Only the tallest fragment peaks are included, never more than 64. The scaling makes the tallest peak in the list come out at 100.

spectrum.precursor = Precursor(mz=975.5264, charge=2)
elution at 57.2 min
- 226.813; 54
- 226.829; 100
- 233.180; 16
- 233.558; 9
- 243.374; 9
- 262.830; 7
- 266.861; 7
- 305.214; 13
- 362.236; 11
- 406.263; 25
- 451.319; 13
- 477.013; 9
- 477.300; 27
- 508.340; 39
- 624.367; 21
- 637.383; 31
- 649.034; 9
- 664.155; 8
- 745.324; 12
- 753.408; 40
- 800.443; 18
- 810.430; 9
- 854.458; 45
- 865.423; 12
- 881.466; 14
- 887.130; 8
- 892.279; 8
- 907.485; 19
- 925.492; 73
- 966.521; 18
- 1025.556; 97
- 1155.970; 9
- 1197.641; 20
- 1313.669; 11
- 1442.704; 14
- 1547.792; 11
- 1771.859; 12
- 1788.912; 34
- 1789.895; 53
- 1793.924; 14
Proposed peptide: [TMTpro]-TAFETAPQYEGK[TMTpro]
Conf.: 0.99
Formula: C76[13C]14H138N16[15N]4O27
Error: -0.5 ppm
Explained intensity: 54%
Bond coverage: 10 of 11
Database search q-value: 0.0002
Labelled peaks:
mz,ion
451.319,y1
508.340,y2
637.383,y3
800.443,y4
1025.556,y6
1197.641,y8
406.263,b1
477.300,b2
624.367,b3
753.408,b4
854.458,b5
925.492,b6
1313.669,b9
1442.704,b10
907.485,b6-H2O
966.521,precursor-H2O++
305.214,tag ion

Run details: Digested with trypsin. Spectra were acquired on Orbitrap Fusion Lumos.